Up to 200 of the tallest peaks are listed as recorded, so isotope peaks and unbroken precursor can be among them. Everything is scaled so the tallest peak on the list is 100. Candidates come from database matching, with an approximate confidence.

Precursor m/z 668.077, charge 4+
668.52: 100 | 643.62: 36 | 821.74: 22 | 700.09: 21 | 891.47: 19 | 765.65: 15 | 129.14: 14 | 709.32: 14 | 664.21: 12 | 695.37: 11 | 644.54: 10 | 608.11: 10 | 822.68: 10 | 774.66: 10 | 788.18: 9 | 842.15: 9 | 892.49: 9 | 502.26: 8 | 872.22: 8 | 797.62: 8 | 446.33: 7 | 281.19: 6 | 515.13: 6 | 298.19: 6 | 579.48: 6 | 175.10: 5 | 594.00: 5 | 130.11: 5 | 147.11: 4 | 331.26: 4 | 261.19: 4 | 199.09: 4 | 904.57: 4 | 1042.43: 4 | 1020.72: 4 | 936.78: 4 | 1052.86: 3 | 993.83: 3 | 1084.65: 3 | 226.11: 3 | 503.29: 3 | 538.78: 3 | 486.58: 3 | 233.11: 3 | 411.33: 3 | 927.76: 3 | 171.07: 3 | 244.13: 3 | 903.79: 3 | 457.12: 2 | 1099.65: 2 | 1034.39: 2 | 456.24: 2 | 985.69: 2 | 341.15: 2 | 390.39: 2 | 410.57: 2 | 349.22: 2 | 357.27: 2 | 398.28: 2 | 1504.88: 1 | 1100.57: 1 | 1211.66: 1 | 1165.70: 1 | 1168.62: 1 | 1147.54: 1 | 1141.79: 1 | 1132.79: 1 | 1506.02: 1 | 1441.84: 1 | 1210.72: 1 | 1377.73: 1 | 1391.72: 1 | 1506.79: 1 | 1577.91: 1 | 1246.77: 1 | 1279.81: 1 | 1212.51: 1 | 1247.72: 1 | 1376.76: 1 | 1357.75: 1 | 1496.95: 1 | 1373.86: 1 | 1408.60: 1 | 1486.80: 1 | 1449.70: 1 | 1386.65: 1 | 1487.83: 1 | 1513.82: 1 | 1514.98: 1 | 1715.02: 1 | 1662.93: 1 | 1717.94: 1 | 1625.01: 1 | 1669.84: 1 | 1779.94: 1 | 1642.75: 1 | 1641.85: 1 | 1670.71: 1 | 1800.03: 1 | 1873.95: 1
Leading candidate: KEMITM[+15.9949]LHYDLLHHPYEPSGNK (0.50); alternatively KEM[+15.9949]ITMLHYDLLHHPYEPSGNK (0.45)
Species: Homo sapiens
Ion assignments, assuming the first: 129.14 y1-H2O, 147.11 y1, 244.13 y2-NH3, 261.19 y2, 446.33 y8(2+), 502.26 y5 or b4, 515.13 y9(2+), 594.00 b14(3+), 821.74 b13(2+), 891.47 y8, 892.49 y8 13C, 903.79 y15(2+), 1034.39 y17(2+), 1147.54 y10-H2O, 1165.70 y10, 1504.88 b12, 1506.02 b12 13C, 1641.85 b13, 1642.75 b13 13C, 1669.84 y14, 1670.71 y14 13C

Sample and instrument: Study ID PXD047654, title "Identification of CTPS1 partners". Taxon: Homo sapiens. Experimental condition: strain: HEK293T; material: cells; extract: GFP-Trap immunoprecipitate, on-bead tryptic digest. The enzyme used for digestion was trypsin. The measurements used Orbitrap Fusion as the mass spectrometer and HCD for fragmentation. Low-resolution MS/MS; allow 0.5 m/z on fragment masses.